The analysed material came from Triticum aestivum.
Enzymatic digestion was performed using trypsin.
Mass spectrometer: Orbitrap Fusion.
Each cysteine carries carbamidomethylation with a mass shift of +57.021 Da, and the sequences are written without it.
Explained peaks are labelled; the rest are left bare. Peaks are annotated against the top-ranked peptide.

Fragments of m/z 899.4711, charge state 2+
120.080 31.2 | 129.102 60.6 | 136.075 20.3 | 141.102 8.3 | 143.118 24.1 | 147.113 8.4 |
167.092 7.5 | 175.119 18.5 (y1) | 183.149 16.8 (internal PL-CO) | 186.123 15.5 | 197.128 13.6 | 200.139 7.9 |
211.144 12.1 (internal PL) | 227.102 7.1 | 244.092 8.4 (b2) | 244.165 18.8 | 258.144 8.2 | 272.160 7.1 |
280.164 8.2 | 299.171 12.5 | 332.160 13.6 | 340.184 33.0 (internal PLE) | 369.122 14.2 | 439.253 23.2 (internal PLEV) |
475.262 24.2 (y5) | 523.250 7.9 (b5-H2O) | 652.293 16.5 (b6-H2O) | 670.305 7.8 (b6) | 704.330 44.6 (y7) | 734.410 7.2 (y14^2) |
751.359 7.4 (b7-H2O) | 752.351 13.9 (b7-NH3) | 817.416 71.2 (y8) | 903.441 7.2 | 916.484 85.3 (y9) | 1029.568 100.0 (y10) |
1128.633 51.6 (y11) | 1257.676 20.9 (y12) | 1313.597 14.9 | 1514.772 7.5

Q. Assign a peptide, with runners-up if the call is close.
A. ENSPLEVIVINDSGGVR
Certainty: 99%
Competing matches: none

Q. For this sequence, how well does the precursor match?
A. The mass error is +0.4 ppm, as the calculated m/z is 899.4707.